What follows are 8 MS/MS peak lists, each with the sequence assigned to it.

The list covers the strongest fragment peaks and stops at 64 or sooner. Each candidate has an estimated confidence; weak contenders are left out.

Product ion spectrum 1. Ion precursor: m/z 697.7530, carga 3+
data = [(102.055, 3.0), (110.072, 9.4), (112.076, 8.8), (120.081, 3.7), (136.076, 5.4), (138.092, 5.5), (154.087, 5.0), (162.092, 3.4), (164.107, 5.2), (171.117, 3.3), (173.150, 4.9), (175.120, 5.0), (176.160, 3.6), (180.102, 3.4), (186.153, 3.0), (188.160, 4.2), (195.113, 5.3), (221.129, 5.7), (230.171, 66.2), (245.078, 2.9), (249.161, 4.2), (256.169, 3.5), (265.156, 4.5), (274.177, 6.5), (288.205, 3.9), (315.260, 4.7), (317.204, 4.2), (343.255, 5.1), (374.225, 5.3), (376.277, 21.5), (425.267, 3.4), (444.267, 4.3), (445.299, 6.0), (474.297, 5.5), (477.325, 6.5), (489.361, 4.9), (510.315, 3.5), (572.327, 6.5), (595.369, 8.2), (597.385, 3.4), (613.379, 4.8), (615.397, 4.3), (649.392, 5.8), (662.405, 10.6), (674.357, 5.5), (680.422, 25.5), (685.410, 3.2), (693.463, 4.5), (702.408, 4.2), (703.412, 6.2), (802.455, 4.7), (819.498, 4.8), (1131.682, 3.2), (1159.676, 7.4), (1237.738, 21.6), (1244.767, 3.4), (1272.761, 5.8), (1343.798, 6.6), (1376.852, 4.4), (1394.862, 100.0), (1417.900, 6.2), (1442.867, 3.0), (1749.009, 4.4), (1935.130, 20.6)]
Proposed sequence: (+229.16)-ISEDK(+229.16)QLAVC(+57.02)LK(+229.16) (99%)
Theoretical neutral mass: 2090.2378 Da | Precursor mass error: -0.3 ppm
Marked peaks: Imm-E at 102.06 | tag ion at 230.17 | a1 at 315.26 | b1 at 343.26 | y1 at 376.28 | y2 at 489.36 | y3 at 649.39 | b4 at 674.36 | y5 at 819.50 | a6 at 1131.68 | b6 at 1159.68 | a7 at 1244.77 | b7 at 1272.76 | b8 at 1343.80 | y8 at 1417.90 | b9 at 1442.87 | y11 at 1749.01

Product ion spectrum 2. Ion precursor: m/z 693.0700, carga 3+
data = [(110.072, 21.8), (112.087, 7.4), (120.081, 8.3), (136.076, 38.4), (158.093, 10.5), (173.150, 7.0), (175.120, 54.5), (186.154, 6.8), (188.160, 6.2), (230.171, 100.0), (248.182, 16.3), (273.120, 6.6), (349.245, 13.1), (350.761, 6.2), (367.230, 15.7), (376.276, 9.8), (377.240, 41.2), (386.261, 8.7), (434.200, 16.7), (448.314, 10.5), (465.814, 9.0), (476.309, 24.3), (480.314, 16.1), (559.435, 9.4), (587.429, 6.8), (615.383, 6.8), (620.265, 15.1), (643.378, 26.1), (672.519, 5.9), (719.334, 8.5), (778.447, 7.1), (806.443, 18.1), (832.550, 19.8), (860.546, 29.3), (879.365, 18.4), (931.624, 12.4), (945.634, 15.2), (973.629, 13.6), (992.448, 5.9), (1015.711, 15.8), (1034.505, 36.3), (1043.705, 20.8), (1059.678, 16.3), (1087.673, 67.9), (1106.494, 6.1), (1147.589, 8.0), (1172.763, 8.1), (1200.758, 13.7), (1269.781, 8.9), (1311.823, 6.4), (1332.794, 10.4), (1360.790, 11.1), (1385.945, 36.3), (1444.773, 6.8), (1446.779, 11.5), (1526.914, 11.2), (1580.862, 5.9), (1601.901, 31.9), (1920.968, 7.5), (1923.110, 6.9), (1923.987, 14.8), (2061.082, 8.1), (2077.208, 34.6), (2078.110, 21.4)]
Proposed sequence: (+229.16)-FVPK(+229.16)LPGNTNVNYR (99%)
Theoretical neutral mass: 2076.1886 Da | Precursor mass error: -0.2 ppm
Marked peaks: Imm-R-NH3 at 112.09 | Imm-F at 120.08 | Imm-Y at 136.08 | y1-NH3 at 158.09 | y1 at 175.12 | tag ion at 230.17 | int. GNT at 273.12 | a1 at 349.25 | b1 at 377.24 | a2 at 448.31 | b4++ at 465.81 | b2 at 476.31 | a5 at 1015.71 | y9 at 1034.51 | b5 at 1043.71 | y10 at 1147.59 | b8 at 1311.82 | b10 at 1526.91 | y12 at 1601.90 | p at 2077.21

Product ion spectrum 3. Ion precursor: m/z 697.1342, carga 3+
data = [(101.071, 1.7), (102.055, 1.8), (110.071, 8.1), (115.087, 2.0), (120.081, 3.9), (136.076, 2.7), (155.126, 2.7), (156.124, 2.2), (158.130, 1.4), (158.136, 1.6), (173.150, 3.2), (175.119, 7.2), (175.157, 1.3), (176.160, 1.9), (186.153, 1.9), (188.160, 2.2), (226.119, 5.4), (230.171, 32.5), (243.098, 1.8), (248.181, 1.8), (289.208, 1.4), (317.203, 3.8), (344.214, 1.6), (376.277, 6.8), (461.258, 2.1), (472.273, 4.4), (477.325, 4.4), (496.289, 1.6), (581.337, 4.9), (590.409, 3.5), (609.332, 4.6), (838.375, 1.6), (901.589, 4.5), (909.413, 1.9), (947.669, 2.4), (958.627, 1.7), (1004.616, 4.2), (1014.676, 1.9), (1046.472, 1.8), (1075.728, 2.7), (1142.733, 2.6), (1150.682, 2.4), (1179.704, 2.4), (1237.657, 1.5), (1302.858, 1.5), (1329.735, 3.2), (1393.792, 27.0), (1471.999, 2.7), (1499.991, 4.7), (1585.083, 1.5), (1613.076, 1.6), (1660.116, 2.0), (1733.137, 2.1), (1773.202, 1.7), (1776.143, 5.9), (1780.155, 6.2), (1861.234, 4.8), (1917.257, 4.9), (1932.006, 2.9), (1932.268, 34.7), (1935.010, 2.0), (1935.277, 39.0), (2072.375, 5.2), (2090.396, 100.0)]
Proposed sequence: (+229.16)-SIK(+229.16)NIQK(+229.16)ITK(+229.16) (90%)
Theoretical neutral mass: 2088.3806 Da | Precursor mass error: +0.1 ppm
Marked peaks: Imm-Q at 101.07 | tag ion at 230.17 | a1 at 289.21 | b1 at 317.20 | y1 at 376.28 | y2 at 477.33 | y3 at 590.41 | b4 at 901.59 | y4 at 947.67 | b5 at 1014.68 | y5 at 1075.73 | b6 at 1142.73 | y7 at 1302.86 | a7 at 1472.00 | b7 at 1499.99 | a8 at 1585.08 | b8 at 1613.08 | y8 at 1660.12 | y9 at 1773.20

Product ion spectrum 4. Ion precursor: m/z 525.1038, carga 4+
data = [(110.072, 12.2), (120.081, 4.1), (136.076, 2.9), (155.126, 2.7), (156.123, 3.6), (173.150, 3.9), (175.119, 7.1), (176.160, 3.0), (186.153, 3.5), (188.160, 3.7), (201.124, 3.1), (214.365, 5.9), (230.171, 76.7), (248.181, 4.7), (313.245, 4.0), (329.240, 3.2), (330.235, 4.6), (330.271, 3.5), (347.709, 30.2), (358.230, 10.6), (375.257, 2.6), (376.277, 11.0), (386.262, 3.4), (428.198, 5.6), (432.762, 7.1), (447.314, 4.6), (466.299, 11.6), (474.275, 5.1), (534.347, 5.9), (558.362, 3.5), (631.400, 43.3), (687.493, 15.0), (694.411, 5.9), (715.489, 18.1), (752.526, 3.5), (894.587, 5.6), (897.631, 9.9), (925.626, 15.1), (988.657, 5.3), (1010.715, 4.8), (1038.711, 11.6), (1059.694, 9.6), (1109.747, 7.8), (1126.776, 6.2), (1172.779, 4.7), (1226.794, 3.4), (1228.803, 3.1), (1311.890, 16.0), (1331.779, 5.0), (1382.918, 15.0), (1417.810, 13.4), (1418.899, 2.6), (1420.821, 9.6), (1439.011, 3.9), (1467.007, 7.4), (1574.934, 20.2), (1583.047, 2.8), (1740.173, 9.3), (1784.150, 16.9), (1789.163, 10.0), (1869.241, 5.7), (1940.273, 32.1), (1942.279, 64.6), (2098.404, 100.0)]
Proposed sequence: (+229.16)-QK(+229.16)PLIAK(+229.16)PSAK(+229.16) (99%)
Theoretical neutral mass: 2096.3857 Da | Precursor mass error: +0.2 ppm
Marked peaks: tag ion at 230.17 | a1 at 330.24 | b1 at 358.23 | y1 at 376.28 | y2 at 447.31 | y3 at 534.35 | y4 at 631.40 | a2 at 687.49 | b2 at 715.49 | int. PLIAK(+229.16) at 752.53 | a4 at 897.63 | b4 at 925.63 | y5 at 988.66 | a5 at 1010.72 | b5 at 1038.71 | y6 at 1059.69 | b6 at 1109.75 | y7 at 1172.78 | y9 at 1382.92 | a7 at 1439.01 | b7 at 1467.01 | y10 at 1740.17

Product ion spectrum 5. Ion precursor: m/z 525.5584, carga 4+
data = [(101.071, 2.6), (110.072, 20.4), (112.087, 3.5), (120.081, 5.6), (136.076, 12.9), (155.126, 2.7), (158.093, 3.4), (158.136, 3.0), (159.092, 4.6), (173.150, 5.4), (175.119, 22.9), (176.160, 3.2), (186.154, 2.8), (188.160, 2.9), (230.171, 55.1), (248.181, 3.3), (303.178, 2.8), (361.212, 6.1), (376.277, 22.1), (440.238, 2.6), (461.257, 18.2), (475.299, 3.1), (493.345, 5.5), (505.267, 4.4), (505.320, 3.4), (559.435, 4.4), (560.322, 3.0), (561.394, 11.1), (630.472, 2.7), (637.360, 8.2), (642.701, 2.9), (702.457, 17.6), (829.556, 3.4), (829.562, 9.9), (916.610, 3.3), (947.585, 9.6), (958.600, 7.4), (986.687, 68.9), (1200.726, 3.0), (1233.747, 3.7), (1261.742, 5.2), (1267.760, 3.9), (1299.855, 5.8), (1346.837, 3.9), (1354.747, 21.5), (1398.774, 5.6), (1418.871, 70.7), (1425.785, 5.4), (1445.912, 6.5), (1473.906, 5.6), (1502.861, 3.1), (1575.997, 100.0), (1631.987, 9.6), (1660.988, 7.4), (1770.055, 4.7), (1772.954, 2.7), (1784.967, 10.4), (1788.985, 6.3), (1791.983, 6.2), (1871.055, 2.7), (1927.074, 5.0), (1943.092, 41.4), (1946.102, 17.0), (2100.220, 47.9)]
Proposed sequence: (+229.16)-K(+229.16)DVEK(+229.16)WWHQR (90%)
Theoretical neutral mass: 2098.2045 Da | Precursor mass error: +0.0 ppm
Marked peaks: Imm-Q at 101.07 | Imm-H at 110.07 | Imm-R-NH3 at 112.09 | y1-NH3 at 158.09 | Imm-W at 159.09 | y1 at 175.12 | tag ion at 230.17 | y2 at 303.18 | y3 at 440.24 | a1 at 559.44 | b2 at 702.46 | a6 at 1445.91 | b6 at 1473.91

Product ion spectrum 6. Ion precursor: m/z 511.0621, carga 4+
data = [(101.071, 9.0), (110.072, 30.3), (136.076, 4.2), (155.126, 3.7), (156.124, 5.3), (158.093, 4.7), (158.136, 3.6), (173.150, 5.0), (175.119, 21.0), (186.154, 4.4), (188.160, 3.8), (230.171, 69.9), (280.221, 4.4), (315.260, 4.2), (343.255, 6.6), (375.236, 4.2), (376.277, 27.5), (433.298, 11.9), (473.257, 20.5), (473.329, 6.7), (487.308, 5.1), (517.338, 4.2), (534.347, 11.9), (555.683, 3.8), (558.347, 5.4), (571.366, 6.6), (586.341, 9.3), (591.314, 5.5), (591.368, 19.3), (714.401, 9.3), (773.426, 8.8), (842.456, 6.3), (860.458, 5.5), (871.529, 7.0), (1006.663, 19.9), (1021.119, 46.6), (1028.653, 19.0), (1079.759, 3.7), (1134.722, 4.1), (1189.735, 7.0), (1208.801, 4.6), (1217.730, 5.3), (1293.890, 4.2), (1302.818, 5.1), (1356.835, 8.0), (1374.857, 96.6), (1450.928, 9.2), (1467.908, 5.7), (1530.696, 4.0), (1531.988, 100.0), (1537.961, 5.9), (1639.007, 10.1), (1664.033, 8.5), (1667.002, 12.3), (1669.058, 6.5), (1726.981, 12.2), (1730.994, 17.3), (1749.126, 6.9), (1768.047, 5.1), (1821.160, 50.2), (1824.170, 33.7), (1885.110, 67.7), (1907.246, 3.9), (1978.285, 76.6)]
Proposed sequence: (+229.16)-K(+229.16)YK(+229.16)TIESETVR (90%)
Theoretical neutral mass: 2040.2188 Da | Precursor mass error: +0.3 ppm
Marked peaks: Imm-Y at 136.08 | y1-NH3 at 158.09 | y1 at 175.12 | tag ion at 230.17 | y3 at 375.24 | y5 at 591.31 | p++ at 1021.12 | a3 at 1079.76 | b4 at 1208.80 | b6 at 1450.93 | b7 at 1537.96 | a8 at 1639.01 | b8 at 1667.00 | b9 at 1768.05

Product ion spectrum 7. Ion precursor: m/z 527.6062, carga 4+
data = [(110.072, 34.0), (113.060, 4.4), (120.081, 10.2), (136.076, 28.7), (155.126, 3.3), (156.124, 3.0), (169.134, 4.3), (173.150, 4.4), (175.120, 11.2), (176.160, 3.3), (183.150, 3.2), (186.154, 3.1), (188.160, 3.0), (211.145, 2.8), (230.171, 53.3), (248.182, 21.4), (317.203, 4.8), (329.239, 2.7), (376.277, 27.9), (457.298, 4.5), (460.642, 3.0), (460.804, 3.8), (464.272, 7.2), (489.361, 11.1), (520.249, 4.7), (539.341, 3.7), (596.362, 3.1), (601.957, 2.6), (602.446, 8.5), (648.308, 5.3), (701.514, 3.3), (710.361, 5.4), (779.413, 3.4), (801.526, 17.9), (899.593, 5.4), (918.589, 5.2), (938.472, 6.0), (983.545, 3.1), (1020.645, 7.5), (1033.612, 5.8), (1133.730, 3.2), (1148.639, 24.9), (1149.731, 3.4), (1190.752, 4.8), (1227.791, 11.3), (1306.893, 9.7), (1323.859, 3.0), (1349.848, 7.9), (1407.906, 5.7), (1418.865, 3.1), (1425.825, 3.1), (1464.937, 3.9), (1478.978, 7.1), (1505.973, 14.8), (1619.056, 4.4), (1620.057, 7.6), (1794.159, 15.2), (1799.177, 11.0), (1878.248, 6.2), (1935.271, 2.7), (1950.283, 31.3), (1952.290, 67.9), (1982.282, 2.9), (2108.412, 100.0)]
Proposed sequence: (+229.16)-VK(+229.16)DFK(+229.16)TVIIK(+229.16) (99%)
Theoretical neutral mass: 2106.3952 Da | Precursor mass error: +0.2 ppm
Marked peaks: Imm-F at 120.08 | tag ion at 230.17 | b1 at 329.24 | y1 at 376.28 | y2 at 489.36 | y3 at 602.45 | y4 at 701.51 | b3 at 801.53 | y7 at 1306.89 | b7 at 1505.97 | b8 at 1619.06 | b8 13C at 1620.06

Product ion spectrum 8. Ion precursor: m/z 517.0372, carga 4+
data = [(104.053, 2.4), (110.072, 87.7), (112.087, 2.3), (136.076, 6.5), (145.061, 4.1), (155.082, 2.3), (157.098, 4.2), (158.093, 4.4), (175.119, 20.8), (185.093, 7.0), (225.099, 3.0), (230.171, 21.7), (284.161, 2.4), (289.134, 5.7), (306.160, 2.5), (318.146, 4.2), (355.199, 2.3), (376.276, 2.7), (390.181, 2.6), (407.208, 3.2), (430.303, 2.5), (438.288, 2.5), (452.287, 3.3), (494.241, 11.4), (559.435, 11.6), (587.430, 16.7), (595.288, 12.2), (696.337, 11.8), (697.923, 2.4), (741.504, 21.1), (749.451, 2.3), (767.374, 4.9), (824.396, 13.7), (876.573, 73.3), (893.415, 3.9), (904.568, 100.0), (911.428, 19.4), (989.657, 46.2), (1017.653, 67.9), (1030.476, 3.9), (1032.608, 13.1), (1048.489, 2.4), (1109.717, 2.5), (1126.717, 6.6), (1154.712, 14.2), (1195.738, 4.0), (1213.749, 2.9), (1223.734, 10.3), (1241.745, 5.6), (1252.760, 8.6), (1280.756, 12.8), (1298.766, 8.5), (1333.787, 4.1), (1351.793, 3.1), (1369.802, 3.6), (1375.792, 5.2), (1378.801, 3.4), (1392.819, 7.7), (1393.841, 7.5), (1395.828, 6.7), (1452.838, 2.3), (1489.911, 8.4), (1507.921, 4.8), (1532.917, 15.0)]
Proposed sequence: (+229.16)-K(+229.16)PGYIHSGATTSTMR (99%)
Theoretical neutral mass: 2064.1192 Da | Precursor mass error: +0.2 ppm
Marked peaks: Imm-M at 104.05 | Imm-H at 110.07 | Imm-R-NH3 at 112.09 | Imm-Y at 136.08 | int. SG at 145.06 | int. PG at 155.08 | y1-NH3 at 158.09 | y1 at 175.12 | int. HS at 225.10 | tag ion at 230.17 | y2-NH3 at 289.13 | y2 at 306.16 | int. PGY at 318.15 | y3-NH3 at 390.18 | y3 at 407.21 | y4 at 494.24 | a1 at 559.44 | b1 at 587.43 | y5 at 595.29 | y6 at 696.34 | b3 at 741.50 | y7 at 767.37 | y8 at 824.40 | a4 at 876.57 | y9-H2O at 893.42 | b4 at 904.57 | y9 at 911.43 | a5 at 989.66 | b5 at 1017.65 | y10-H2O at 1030.48 | y10 at 1048.49 | a6 at 1126.72 | b6 at 1154.71 | a7 at 1213.75 | b7-H2O at 1223.73 | b7 at 1241.75 | b8-H2O at 1280.76 | b8 at 1298.77 | b9-H2O at 1351.79 | b9 at 1369.80 | b10-H2O at 1452.84

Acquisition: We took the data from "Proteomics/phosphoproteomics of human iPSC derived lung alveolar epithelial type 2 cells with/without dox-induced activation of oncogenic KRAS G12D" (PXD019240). The sample was taken from Homo sapiens. Proteolysis: trypsin. Spectra from Q Exactive HF-X. The software merged each recognised isotope cluster into one peak at charge 1.